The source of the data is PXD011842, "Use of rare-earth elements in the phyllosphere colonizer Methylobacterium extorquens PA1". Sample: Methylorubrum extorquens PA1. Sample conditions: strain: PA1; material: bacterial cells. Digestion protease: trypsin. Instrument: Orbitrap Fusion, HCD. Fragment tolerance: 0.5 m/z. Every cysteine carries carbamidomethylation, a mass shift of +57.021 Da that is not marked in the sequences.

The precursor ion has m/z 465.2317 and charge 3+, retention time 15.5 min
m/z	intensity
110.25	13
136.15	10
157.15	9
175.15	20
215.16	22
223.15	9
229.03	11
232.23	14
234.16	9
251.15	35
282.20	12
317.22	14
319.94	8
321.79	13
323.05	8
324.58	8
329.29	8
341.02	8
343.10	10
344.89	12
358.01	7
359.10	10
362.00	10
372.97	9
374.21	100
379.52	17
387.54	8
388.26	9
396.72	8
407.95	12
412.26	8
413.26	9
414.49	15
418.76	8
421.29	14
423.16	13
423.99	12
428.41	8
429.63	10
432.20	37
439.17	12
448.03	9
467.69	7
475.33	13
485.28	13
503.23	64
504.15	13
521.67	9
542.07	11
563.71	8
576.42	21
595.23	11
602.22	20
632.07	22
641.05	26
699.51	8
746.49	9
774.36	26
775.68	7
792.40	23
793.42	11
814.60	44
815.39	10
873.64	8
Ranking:
  LHPDQGGSVEGAAR	99%
Mods: none; Elemental formula: C57H92N20O21; Intensity explained: 41%; Cleavages seen: 9 of 13; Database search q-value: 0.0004; Protein match: DnaJ domain-containing protein (KEC54_27355, A0AAX3WHP4); Protein positions: 205-218; Organism: Methylorubrum extorquens; Precursor neutral mass: 1392.673 Da; Residues the ladder does not order: P3-D4, Q5-G6, G7-S8
Peak labels:
- y4, 374.21
- y5, 503.23
- b2, 251.15
- b8-H2O, 774.36
- y13^2, 641.05
- b8, 792.40
- y1, 175.15
- b4^2, 232.23
- y3, 317.22
- y5-H2O, 485.28
- y5 isotope, 504.15
- b8 isotope, 793.42
- y1-H2O, 157.15
- a2, 223.15
- y8, 746.49
- b8^2, 396.72
- b6^2, 324.58